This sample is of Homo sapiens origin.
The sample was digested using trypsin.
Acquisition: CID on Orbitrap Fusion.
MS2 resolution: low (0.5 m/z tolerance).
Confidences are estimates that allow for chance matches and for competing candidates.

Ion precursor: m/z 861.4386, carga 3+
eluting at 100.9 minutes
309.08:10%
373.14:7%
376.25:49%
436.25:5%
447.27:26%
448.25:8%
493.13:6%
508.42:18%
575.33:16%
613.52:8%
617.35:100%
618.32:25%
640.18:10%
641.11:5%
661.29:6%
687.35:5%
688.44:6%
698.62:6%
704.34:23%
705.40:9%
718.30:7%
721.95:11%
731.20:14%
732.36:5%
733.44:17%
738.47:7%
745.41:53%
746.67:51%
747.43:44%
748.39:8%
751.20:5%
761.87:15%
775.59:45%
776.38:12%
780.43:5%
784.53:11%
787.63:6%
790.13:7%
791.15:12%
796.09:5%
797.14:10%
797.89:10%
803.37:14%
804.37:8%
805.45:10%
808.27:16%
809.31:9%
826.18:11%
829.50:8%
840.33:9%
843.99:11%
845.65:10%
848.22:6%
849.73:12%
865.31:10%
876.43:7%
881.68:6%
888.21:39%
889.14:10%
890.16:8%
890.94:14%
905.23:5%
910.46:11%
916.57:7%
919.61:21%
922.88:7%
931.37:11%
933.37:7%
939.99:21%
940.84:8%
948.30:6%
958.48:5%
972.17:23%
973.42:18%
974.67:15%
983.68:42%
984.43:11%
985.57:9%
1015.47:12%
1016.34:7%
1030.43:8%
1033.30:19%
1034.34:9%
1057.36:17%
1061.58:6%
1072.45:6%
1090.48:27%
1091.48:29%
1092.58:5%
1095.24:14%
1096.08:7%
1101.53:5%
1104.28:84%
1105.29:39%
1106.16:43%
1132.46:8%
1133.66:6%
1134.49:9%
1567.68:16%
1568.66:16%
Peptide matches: {"QTTAPATMSTAASGTTMGLVEQAK(+229.16)": "99%"}
Elemental formula: C104[13C]4H185N28[15N]O39S2; Explained intensity: 24%; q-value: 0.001; Organism: Homo sapiens; Precursor neutral mass: 2581.294 Da
Ions assigned: 376.25 y1, 447.27 y2, 448.25 y2 13C, 575.33 y3, 687.35 y4-NH3, 704.34 y4, 705.40 y4 13C, 761.87 y13^2, 797.14 y14^2, 803.37 y5, 804.37 y5 13C, 805.45 b17^2, 916.57 y6, 939.99 b20^2, 973.42 b10-NH3 or y7, 1061.58 b11, 1091.48 y20^2, 1104.28 b23^2, 1132.46 b12, 1133.66 b12 13C